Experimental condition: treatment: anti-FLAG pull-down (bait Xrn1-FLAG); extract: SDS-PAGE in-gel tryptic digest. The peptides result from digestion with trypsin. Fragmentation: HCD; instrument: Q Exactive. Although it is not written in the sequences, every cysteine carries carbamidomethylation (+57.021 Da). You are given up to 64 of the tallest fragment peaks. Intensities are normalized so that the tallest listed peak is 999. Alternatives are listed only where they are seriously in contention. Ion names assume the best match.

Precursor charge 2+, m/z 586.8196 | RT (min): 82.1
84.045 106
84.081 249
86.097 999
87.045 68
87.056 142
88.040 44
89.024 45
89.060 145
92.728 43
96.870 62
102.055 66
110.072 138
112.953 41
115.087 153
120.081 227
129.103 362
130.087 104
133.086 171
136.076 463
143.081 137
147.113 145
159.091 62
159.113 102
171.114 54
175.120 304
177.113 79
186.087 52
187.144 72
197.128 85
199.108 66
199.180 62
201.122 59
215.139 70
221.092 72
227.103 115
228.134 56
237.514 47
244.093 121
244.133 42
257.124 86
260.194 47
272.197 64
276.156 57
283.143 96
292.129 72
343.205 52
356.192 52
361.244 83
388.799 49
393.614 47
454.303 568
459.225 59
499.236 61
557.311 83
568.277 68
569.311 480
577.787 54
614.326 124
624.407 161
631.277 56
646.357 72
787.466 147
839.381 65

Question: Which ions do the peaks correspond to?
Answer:
147.11	y1+ +K
260.19	y2+ +L
454.30	y4+ +PP
624.41	y6+ +GL
787.47	y7+ +Y
143.08	b2+ +AA
257.12	b3+ +N
129.10	y1-H2O+
130.09	y1-NH3+
115.09	a2+
84.05	imm E-H2O
84.08	imm K-NH3
86.10	imm L/I
87.06	imm N
102.06	imm E
136.08	imm Y

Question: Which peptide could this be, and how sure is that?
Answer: AANEYGLPPLK
P(correct): 0.99
Alternatives: none close

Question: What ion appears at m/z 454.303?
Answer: m/z 454.303 corresponds to y4+, i.e. the last 4 residues (PPLK), charge 1+.

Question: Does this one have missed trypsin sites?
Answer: Zero.